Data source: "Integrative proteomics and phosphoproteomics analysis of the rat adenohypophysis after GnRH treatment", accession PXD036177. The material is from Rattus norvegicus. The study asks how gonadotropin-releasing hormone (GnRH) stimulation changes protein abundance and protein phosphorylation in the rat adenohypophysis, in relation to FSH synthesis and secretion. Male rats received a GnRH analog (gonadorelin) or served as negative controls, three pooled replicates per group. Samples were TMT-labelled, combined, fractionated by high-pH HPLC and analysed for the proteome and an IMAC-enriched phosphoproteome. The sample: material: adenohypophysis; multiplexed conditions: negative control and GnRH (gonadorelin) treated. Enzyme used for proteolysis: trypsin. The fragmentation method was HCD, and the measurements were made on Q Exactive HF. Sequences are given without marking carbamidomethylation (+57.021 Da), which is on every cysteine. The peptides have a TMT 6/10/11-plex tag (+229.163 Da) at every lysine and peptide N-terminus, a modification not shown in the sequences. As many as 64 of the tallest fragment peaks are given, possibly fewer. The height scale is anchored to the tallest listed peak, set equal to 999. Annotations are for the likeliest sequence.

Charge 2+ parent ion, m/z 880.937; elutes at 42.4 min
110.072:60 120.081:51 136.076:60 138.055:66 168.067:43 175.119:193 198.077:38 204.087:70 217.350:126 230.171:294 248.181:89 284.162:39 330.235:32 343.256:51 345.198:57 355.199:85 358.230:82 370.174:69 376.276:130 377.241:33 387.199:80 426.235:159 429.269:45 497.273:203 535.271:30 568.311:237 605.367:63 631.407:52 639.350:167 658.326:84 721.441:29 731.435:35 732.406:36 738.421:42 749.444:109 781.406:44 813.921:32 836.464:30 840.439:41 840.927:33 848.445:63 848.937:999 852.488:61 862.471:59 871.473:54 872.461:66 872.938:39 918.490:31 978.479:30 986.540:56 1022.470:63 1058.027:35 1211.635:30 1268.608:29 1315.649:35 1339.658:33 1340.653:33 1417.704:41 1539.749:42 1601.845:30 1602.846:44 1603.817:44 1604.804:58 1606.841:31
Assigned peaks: 175.119 -> y1 +R, 387.199 -> y3 +PD, 358.230 -> b1 +Q, 429.269 -> b2 +A, 370.174 -> y3-NH3, 1268.608 -> y10-CH4SO, 330.235 -> a1, 848.937 -> p-CH4SO++, 120.081 -> Imm-F, 136.076 -> Imm-Y, 230.171 -> tag ion
Top candidate: QAM(ox)FNYFQVPDR
Confidence: good, 90%
Also possible: none found
Chemical formula: C77[13C]4H118N19[15N]O22S; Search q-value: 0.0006; Observed mass: 1759.859 Da